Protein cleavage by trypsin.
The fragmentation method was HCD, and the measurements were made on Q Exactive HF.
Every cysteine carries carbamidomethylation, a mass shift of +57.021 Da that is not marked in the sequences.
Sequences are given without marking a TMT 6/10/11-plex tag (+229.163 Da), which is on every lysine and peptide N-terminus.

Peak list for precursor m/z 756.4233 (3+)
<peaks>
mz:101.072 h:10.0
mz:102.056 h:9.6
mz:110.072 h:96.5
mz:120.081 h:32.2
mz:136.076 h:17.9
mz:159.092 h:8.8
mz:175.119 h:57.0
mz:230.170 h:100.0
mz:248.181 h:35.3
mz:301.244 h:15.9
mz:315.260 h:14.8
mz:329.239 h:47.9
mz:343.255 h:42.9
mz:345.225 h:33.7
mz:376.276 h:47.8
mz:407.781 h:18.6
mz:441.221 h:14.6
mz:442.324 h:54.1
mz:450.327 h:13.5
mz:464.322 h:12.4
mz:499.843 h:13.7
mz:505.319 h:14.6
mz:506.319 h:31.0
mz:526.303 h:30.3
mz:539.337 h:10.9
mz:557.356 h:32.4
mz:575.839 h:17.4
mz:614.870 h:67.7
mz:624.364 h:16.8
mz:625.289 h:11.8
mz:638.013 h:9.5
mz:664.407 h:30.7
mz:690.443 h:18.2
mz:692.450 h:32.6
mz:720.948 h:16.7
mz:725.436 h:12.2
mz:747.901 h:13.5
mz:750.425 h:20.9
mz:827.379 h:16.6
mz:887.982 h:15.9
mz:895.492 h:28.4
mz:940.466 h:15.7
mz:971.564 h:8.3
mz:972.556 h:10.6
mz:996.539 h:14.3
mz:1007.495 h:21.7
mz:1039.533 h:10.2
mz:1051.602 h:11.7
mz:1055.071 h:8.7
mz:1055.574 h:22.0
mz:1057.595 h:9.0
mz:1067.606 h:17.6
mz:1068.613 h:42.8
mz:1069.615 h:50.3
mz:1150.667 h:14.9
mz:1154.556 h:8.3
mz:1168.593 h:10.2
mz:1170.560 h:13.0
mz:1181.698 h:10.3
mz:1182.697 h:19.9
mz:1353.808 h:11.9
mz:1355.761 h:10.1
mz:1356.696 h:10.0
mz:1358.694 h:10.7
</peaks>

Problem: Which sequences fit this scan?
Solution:
- KINLADDVLAWEHER: very strong

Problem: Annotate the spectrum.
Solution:
- imm(E), 102.06
- imm(H), 110.07
- imm(W), 159.09
- y1, 175.12
- tag ion, 230.17
- b3^2+, 407.78
- y3, 441.22
- b4^2+, 464.32
- b5^2+, 499.84
- b6^2+, 557.36
- b7^2+, 614.87
- b8^2+, 664.41
- b9^2+, 720.95
- precursor-H2O^3+, 750.43
- y6, 827.38
- y7, 940.47
- y8, 1039.53
- y9, 1154.56

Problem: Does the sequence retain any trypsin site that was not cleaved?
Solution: The missed-cleavage count is 1, with no cut after K1.

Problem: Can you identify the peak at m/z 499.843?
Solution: m/z 499.843: b5^2+, the first 5 residues (KINLA), charge 2+.

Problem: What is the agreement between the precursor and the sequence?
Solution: The m/z calculates to 756.4231, so the error is +0.2 ppm.

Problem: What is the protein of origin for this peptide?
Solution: BOS complex subunit NCLN (Ncln, Q5XIA1), residues 360 to 374.